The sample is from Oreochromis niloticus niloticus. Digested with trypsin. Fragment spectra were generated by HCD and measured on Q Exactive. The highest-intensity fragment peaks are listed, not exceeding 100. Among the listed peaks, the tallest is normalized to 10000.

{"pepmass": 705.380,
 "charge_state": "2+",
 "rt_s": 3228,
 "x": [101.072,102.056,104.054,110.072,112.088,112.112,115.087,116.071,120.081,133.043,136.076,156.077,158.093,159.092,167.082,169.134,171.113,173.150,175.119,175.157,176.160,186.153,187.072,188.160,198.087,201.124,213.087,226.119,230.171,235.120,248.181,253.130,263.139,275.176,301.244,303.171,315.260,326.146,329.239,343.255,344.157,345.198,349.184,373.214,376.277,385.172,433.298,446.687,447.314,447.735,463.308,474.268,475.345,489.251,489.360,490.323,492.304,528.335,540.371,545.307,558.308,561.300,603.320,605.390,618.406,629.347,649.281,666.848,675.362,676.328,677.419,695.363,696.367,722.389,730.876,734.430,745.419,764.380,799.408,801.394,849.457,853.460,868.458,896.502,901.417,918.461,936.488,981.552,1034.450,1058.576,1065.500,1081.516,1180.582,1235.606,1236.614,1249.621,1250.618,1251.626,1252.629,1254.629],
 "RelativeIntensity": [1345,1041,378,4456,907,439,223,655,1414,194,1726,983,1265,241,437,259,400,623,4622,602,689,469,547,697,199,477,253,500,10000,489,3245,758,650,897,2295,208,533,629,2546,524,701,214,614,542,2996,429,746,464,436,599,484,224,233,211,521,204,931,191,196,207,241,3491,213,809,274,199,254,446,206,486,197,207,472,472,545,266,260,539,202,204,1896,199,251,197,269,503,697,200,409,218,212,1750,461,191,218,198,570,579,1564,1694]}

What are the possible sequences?
1. [+229.1629]-VYIEDSLGER [99%]

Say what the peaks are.
imm. E 102.056, imm. R-NH3 112.088, imm. Y 136.076, y1-NH3+ 158.093, y1+ 175.119, cleaved tag 230.171, a1+ 301.244, b1+ 329.239, y3-NH3+ 344.157, y4+ 474.268, b2+ 492.304, y5+ 561.300, b3+ 605.390, y6+ 676.328, precursor-H2O++ 696.367, b4+ 734.430, b5+ 849.457, y8+ 918.461, b6+ 936.488, y9+ 1081.516

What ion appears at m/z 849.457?
The ion observed at m/z 849.457 is b5+. It represents the first 5 residues (VYIED), charge 1+.

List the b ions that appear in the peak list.
b1, b2, b3, b4, b5 and b6.

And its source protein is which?
Integrator complex subunit 1 (INTS1, I3IYJ1), residues 228 to 237.

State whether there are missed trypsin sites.
Count: 0.